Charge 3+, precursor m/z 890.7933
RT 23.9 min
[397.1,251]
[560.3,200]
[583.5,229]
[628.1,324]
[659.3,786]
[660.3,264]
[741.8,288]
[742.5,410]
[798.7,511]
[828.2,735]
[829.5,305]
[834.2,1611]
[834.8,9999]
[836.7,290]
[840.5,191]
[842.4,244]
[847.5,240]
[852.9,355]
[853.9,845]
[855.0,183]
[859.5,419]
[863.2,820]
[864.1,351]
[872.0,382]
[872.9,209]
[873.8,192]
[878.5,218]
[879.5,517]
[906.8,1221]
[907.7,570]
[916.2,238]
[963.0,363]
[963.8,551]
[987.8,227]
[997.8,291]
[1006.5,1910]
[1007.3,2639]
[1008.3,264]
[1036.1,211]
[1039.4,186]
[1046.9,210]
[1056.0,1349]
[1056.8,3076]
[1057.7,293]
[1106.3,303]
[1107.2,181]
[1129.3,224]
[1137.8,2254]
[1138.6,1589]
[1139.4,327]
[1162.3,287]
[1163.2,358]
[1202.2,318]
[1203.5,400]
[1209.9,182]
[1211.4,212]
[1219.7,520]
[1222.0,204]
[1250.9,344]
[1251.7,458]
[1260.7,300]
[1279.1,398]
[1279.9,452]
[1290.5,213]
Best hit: LGPEYVSLSEIIDHNDSAQAALLSK
Conf.: 0.99
Mods: none | Calculated mass: 2669.3548 Da | Precursor error: +1.2 ppm | Cleavages seen: 8 of 24 | Source protein: NAD-specific glutamate dehydrogenase (LEL_02317, A0A168I6L0) | Position in protein: 394-418 | Precursor neutral mass: 2669.358 Da | Residues the ladder does not order: L1-P3, S7-L8, E10-D13, H14-N15, D16-K25
Peak assignments: 397.1 b4; 560.3 b5; 628.1 y12^2; 659.3 b6; 660.3 b6 13C; 834.8 b15^2; 853.9 y16-H2O^2; 859.5 b8; 863.2 y16^2; 906.8 y17^2; 1006.5 y19^2; 1056.0 y20^2; 1137.8 y21^2; 1202.2 y22^2

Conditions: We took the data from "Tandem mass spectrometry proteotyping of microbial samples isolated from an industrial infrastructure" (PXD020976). The protease used was trypsin. Mass spectrometer: LTQ Orbitrap. Fragment masses are of low resolution, good to about 0.5 m/z.